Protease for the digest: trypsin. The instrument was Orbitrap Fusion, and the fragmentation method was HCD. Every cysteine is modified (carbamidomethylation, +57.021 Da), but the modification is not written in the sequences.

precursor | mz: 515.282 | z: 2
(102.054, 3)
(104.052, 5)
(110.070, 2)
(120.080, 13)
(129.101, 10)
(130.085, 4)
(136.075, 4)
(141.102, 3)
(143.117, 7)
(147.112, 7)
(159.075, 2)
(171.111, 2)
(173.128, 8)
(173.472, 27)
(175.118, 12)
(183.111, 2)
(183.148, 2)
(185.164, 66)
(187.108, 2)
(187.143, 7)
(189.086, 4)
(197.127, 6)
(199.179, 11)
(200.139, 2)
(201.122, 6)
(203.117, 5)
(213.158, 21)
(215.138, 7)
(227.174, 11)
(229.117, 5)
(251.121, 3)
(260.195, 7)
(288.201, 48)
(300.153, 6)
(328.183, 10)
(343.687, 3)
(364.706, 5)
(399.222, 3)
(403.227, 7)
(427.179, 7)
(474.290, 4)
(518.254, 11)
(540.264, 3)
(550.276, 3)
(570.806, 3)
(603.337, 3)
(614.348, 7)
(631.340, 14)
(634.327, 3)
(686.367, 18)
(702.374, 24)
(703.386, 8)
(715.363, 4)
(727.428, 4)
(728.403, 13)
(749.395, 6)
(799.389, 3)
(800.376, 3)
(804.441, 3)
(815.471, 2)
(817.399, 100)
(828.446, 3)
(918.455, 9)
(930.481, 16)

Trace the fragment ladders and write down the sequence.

The precursor is at m/z 515.282, its charge is 2+, and its neutral mass is 1028.549 Da.

Reading from the C-terminal end, the y series starts at water plus a proton (19.018):
y1 175.118: +156.100 = R
y2 288.201: +113.083 = L/I
y3 403.227: +115.026 = D
y4 518.254: +115.027 = D
y5 631.340: +113.086 = L/I
y6 702.374: +71.034 = A
y7 817.399: +115.025 = D
y8 930.481: +113.082 = L/I
How far from the last y ion to MH+? 99.08 = V

Series: b; read from: N-terminus; start: a proton (1.007):
b2 213.158: +212.151 = a gap that fits L/I + V (order open)
b3 328.183: +115.025 = D
b4 399.222: +71.039 = A

The match is the peptide VLDALDDIR. Its calculated mass is 1028.550 Da. The mass differences alone cannot distinguish L from I.

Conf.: 99%
Assignments: 175.118 (y(1)), 185.164 (a(2)), 201.122 (internal-LD-28), 213.158 (b(2)), 229.117 (internal-LD), 288.201 (y(2)), 300.153 (internal-LDA), 328.183 (b(3)), 399.222 (b(4)), 403.227 (y(3)), 518.254 (y(4)), 631.340 (y(5)), 702.374 (y(6)), 799.389 (y(7)-18), 800.376 (y(7)-17), 817.399 (y(7)), 930.481 (y(8))